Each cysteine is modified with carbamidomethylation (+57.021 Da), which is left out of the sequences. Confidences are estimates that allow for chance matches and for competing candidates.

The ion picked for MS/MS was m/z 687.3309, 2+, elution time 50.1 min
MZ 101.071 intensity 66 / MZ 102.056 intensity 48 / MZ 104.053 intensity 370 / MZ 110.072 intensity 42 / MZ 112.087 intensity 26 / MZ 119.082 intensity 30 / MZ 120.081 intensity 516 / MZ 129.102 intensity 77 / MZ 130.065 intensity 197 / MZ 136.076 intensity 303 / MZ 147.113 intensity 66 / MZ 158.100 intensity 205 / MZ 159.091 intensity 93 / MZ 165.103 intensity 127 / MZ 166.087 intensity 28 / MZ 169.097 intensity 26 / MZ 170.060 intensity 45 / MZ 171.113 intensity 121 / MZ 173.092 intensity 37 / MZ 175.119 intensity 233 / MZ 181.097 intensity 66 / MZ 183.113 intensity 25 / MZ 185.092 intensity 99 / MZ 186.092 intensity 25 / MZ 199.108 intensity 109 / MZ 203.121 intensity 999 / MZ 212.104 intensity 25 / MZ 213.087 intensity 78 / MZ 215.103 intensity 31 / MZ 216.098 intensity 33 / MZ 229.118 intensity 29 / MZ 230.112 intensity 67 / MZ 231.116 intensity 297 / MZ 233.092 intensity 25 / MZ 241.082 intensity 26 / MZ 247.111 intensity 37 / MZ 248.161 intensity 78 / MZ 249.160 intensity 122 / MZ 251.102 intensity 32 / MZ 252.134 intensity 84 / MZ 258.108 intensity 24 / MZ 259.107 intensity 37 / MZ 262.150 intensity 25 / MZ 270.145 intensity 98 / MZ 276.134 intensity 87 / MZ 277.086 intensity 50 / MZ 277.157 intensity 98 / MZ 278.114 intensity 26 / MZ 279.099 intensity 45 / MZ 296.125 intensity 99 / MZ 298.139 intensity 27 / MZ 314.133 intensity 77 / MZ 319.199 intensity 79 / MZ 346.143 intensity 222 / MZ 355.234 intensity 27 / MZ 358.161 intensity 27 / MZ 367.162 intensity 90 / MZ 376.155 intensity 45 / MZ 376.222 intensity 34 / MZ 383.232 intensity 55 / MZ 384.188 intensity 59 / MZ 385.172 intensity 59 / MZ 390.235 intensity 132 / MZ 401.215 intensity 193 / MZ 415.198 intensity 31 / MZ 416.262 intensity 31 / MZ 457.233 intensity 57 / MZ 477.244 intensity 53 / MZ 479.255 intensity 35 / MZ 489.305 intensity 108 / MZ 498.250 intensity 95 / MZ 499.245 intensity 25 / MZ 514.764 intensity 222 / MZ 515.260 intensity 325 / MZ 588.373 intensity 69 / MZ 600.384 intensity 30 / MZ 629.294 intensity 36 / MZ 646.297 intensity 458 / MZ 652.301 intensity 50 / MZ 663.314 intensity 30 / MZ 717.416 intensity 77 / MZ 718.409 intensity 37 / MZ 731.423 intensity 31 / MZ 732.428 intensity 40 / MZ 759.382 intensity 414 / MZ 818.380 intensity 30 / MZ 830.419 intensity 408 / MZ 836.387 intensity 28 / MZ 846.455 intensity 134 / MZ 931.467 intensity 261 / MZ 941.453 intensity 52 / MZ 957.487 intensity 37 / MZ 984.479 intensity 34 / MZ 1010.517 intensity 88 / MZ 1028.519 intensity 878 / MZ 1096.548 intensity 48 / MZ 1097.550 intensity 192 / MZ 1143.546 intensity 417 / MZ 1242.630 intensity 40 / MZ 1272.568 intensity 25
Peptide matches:
  MVDPTALMNPER - very high, 99%
Modifications: none; Chemical formula: C57H96N16O19S2; Calculated monoisotopic mass: 1372.6479 Da; Mass error: -0.5 ppm; Matched intensity: 61%; Species: Frankia alni; Neutral mass: 1372.647 Da
Fragment annotation: y1 = 175.119, y3 = 401.215, y4 = 515.260, y5 = 646.297, y6 = 759.382, y7 = 830.419, y8 = 931.467, y9 = 1028.519, y9++ = 514.764, y10 = 1143.546, b2 = 231.116, b3 = 346.143, y3-NH3 = 384.188, y8-H2O++ = 457.233, y9-H2O = 1010.517, a2 = 203.121, int. PT-CO = 171.113, int. TA = 173.092, int. PT-H2O = 181.097, int. DP-CO = 185.092, int. PT = 199.108, int. NP = 212.104, int. DP = 213.087, int. VD = 215.103, int. PTA-H2O = 252.134, int. PTA = 270.145, int. DPT-H2O = 296.125, int. DPT = 314.133, int. PTAL = 383.232, int. DPTA = 385.172, imm(E) = 102.056, imm(M) = 104.053, imm(R-NH3) = 112.087

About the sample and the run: The sample was taken from Frankia alni ACN14a. Sample conditions: strain: ACN14a. Protein digestion was performed with trypsin. MS instrument: Q Exactive.